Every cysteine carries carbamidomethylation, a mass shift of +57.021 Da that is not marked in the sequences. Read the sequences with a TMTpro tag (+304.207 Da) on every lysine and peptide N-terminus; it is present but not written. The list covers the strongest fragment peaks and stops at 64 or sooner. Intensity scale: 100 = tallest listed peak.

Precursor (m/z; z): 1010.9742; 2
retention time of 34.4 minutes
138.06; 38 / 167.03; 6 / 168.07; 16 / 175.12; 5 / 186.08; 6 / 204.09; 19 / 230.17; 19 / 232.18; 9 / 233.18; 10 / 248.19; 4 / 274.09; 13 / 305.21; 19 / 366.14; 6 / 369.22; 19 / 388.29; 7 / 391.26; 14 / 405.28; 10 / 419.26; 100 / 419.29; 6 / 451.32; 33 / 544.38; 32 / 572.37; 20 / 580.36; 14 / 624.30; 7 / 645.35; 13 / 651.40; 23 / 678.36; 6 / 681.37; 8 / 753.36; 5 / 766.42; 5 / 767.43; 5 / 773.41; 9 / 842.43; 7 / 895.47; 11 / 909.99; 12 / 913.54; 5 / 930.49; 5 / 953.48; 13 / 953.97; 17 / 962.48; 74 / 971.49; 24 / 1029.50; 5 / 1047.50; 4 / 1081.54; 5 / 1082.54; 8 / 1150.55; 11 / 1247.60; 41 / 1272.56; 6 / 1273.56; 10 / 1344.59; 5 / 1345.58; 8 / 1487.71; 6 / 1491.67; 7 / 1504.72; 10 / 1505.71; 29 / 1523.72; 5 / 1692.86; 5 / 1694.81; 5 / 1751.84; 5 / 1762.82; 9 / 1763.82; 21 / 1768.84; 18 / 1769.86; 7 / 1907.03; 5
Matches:
1. NPEQS(+79.97)ADEDAEK - 0.99
Mods: phosphorylation on S5
Elemental formula: C68[13C]14H132N17[15N]4O35P
Precursor error: +2.7 ppm
Matched intensity: 31%
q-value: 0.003
Neutral mass: 2019.934 Da
Interpreted peaks: 451.32: y1; 580.36: y2; 651.40: y3; 766.42: y4; 895.47: y5; 1081.54: y7; 419.26: b1; 645.35: b3; 773.41: b4; 1150.55: y8-98; 1504.72: y11-98; 842.43: b5-98; 1272.56: b9-98; 391.26: a1; 305.21: cleaved tag

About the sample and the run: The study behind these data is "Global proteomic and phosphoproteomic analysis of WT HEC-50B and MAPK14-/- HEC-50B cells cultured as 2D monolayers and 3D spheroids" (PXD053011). This one is from Homo sapiens. The study asks how 3D spheroid culture, which mimics malignant peritoneal effusion, changes the proteome and phosphoproteome of high grade endometrial carcinoma cells, and whether the kinase MAPK14 (p38a) is needed for these changes. Wild type and MAPK14 knockout HEC-50B cells were grown as 2D monolayers or 3D spheroids for 12 days in biological triplicate, then TMTpro 16plex labelled and pooled. These runs are the phosphopeptide-enriched fractions of the pooled plex. CSK lysis, reduction/alkylation, LysC/trypsin digestion, TMTpro 16plex labelling, pooling, high pH reversed-phase fractionation, Fe-NTA phosphopeptide enrichment; nanoLC on Aurora C18, 100 min gradient, Orbitrap Exploris 480 turboTMTpro, HCD. The protease used was trypsin. Acquisition: HCD on Orbitrap Exploris 480.